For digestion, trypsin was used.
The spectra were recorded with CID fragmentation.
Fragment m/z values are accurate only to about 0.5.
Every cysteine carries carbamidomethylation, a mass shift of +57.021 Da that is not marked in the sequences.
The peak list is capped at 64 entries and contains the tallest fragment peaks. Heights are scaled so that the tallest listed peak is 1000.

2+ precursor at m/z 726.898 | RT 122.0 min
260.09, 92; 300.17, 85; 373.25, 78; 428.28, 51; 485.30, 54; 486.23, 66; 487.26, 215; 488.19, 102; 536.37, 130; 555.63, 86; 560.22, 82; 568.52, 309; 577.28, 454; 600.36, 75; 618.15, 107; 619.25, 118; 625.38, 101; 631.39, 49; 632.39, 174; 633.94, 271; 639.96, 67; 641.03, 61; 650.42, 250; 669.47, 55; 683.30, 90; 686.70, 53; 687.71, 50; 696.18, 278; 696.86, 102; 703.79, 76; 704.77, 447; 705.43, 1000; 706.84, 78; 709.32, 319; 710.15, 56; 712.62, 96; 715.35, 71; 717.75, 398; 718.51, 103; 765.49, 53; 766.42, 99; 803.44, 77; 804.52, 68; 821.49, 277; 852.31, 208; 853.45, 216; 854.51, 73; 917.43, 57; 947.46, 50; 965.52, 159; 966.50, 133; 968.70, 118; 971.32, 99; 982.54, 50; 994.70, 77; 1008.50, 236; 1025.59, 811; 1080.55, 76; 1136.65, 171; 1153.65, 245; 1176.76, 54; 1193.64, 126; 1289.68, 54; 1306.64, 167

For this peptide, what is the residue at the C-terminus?
K, lysine.

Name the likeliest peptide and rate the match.
DAIQGFK(+43.01)NYLLK - 90%

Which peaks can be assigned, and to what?
ion	m/z
y2	260.09
b3	300.17
y3	373.25
b4	428.28
b5	485.30
y4	536.37
y9^2	577.28
b6 or y5-18	632.39
y10^2	633.94
y5	650.42
y11^2	669.47
prec-18^2	717.75
b7	803.44
y6	821.49
b8	917.43
y7	968.70
y8-17	1008.50
y8	1025.59
b9	1080.55
y9-17	1136.65
y9	1153.65
b10	1193.64
b11-17	1289.68
b11	1306.64